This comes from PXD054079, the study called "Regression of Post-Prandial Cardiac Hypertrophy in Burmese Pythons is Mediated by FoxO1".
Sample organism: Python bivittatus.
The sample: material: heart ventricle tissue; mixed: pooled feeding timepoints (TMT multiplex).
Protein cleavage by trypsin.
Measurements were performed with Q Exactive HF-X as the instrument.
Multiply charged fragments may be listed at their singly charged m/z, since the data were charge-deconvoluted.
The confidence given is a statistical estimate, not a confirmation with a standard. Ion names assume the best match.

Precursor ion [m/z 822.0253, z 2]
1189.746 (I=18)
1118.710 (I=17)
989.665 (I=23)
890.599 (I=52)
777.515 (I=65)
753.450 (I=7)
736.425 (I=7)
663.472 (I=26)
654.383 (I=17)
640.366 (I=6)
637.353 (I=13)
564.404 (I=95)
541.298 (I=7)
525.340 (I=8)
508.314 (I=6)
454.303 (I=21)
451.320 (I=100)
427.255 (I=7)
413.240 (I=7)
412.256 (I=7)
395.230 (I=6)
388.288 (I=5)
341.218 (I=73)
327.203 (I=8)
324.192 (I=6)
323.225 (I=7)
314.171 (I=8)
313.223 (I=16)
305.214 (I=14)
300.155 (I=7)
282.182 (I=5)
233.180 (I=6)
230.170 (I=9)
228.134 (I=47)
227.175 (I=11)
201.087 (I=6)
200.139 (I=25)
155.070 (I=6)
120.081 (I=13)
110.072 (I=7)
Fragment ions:
451.320 y1 +K(tmtpro)
564.404 y2 +I
663.472 y3 +V
777.515 y4 +N
890.599 y5 +I
989.665 y6 +V
1118.710 y7 +E
1189.746 y8 +A
228.134 b2 +NL
341.218 b3 +L
454.303 b4 +L
525.340 b5 +A
654.383 b6 +E
753.450 b7 +V
324.192 b3-NH3
508.314 b5-NH3
637.353 b6-NH3
736.425 b7-NH3
200.139 a2
313.223 a3
201.087 int. AE
227.175 int. LL
300.155 int. AEV
314.171 int. LAE
327.203 int. VIN
413.240 int. LAEV
427.255 int. LLAE
305.214 whole tag
Assignment: NLLLAEVINVIK(tmtpro)
Chance of being right: 99%
Competing matches: none
Elemental formula: C70[13C]7H136N16[15N]2O20
Calculated mass: 1642.0354 Da
Precursor mass error: +0.4 ppm
Matched intensity: 89%
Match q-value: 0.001
Source protein: 4-aminobutyrate aminotransferase, mitochondrial (ABAT, A0A9F2R4H2)
Location: 393-404
Species: Python bivittatus